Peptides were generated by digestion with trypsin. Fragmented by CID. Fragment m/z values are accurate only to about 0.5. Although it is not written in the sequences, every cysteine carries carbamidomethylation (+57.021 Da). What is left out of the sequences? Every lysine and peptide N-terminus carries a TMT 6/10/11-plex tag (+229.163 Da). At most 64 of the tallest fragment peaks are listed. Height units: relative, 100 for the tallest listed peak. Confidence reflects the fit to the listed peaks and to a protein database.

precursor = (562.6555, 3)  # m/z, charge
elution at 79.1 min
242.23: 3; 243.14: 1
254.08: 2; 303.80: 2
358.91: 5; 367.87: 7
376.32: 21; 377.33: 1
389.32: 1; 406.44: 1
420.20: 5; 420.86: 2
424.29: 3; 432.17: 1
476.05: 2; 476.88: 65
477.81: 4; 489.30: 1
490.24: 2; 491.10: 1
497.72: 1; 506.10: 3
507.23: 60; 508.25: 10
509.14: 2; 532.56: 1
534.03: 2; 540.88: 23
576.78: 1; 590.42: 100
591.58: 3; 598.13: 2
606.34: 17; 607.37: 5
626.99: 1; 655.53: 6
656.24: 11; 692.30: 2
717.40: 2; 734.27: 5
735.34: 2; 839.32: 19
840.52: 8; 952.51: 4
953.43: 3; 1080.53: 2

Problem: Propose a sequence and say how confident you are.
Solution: AMPYFIQVMK
Match probability: 99%

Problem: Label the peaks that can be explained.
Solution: y3^2+ = 303.80, y4^2+ = 367.87, y1 = 376.32, y1 13C = 377.33, b5^2+ = 420.20, y5^2+ = 424.29, b2 = 432.17, b6^2+ = 476.88, y2-NH3 = 490.24, y2-NH3 13C = 491.10, y2 = 507.23, y2 13C = 508.25, b7^2+ = 540.88, b8^2+ = 590.42, y3 = 606.34, y3 13C = 607.37, b9^2+ = 656.24, b4 = 692.30, y4 = 734.27, y4 13C = 735.34, b5 = 839.32, b5 13C = 840.52, b6 = 952.51, b6 13C = 953.43, b7 = 1080.53

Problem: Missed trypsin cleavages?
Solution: None.

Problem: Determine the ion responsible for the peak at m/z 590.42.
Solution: mz=590.42; ion=b8^2+; description=the first 8 residues (AMPYFIQV), charge 2+